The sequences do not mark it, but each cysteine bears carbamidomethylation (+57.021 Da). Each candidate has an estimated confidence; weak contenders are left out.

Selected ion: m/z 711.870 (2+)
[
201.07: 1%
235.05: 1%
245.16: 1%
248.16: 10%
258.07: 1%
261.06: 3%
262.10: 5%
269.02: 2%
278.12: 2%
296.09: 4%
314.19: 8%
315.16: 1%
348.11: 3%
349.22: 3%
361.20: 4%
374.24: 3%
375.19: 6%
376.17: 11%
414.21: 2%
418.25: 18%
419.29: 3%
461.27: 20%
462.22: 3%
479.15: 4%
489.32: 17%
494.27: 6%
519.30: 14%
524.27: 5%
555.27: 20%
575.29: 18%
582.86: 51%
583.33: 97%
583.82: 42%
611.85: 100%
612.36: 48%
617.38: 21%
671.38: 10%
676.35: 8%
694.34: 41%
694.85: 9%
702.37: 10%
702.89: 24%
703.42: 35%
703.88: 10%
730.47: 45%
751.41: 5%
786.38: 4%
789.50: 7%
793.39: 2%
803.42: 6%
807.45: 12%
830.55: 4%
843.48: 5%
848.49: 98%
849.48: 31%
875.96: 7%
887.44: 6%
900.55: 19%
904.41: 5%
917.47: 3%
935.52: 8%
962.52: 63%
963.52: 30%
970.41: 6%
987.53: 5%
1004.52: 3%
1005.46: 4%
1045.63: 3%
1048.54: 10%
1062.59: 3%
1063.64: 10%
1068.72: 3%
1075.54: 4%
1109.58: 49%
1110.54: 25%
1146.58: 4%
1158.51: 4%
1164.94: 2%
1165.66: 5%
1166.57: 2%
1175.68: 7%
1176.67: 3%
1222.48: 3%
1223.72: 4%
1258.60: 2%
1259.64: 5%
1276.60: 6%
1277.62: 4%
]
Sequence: SLIM(ox)NPMTTGLTK (high)
Molecular formula: C60H107N15O20S2
Monoisotopic mass: 1421.7258 Da
Bonds covered: 11 of 12
Observed mass: 1421.725 Da
Annotation: 248.16: y(2) | 361.20: y(3) | 418.25: y(4) | 519.30: y(5) | 751.41: y(7) | 376.17: y(7)^2 | 848.49: y(8) | 962.52: y(9) | 1109.58: y(10) | 555.27: y(10)^2 | 611.85: y(11)^2 | 201.07: b(2) | 314.19: b(3) | 461.27: b(4) | 575.29: b(5) | 803.42: b(7) | 904.41: b(8) | 1005.46: b(9) | 1062.59: b(10) | 1175.68: b(11) | 1276.60: b(12) | 830.55: y(8)-H2O | 786.38: b(7)-NH3 | 887.44: b(8)-NH3 | 987.53: b(9)-H2O | 1158.51: b(11)-NH3 | 1258.60: b(12)-H2O | 1259.64: b(12)-NH3 | 702.89: precursor-H2O^2 | 419.29: y(4) iso1 | 462.22: b(4) iso1 | 849.48: y(8) iso1 | 963.52: y(9) iso1 | 1110.54: y(10) iso1 | 1176.67: b(11) iso1 | 1277.62: b(12) iso1

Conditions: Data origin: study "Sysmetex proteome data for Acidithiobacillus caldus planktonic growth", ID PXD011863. Sample: Acidithiobacillus caldus. Recorded for this sample: material: planktonic cells. Protein digestion was performed with trypsin. Tandem mass spectra were obtained on LTQ Orbitrap Elite. Low-resolution MS/MS; allow 0.5 m/z on fragment masses.